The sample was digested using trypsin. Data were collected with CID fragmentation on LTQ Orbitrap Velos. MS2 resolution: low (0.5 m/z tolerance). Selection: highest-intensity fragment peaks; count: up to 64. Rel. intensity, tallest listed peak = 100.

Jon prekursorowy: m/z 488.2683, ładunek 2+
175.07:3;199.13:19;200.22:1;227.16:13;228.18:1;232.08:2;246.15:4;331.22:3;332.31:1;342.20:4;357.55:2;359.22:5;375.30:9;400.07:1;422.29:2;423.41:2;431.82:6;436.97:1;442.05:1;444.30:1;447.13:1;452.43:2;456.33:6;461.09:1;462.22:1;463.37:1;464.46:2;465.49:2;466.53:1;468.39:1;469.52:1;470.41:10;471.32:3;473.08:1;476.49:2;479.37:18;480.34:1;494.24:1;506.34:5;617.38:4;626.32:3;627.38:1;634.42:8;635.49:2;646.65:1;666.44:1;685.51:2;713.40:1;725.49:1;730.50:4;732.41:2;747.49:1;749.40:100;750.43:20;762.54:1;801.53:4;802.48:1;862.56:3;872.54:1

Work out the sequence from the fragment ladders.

The 2+ precursor ion, m/z 488.2683, has neutral mass 974.522 Da.

y fragments, read from the C-terminus, starting with one water and one proton (19.018):
y1 175.07: +156.05 = R
y2 246.15: +71.08 = A
y3 359.22: +113.07 = L/I
y4 506.34: +147.12 = a mass that would fit F, or M(+15.99)
y5 634.42: +128.08 = K/Q
y6 749.40: +114.98 = D
y7 862.56: +113.16 = L/I
Final y -> MH+: 112.97 = L/I

Here is the b series, read from the N-terminus and starting from a proton (1.007):
b2 227.16: +226.15 = a mass that would fit E + P, or L/I + L/I
b4 470.41: +243.25 = a mass that would fit D + K/Q, or E + N, or G + W, or R + S
b6 730.50: +260.09 = a mass that would fit E + M, or F + L/I, or L/I + M(+15.99), or P + Y
b7 801.53: +71.03 = A
From: last b ion; to: whole peptide (MH+ - H2O); difference: 155.99 = R

What the steps support is LLD(K/Q)(147.12 Da)LAR; they leave the rest open. L stands for leucine or isoleucine, which have the same mass.

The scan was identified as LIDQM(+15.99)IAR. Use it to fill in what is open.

M(+15.99) weighs 147.035, for the gap of 147.12.
Whole peptide: calculated 974.522 Da, measured 974.522.

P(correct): 99%
Explained peaks: 175.07 = y(1) | 246.15 = y(2) | 359.22 = y(3) | 506.34 = y(4) | 634.42 = y(5) | 749.40 = y(6) | 375.30 = y(6)++ | 862.56 = y(7) | 431.82 = y(7)++ | 227.16 = b(2) | 470.41 = b(4) | 730.50 = b(6) | 801.53 = b(7) | 732.41 = y(6)-NH3 | 199.13 = a(2) | 479.37 = p-H2O++ | 471.32 = b(4) M+1 | 635.49 = y(5) M+1 | 750.43 = y(6) M+1 | 802.48 = b(7) M+1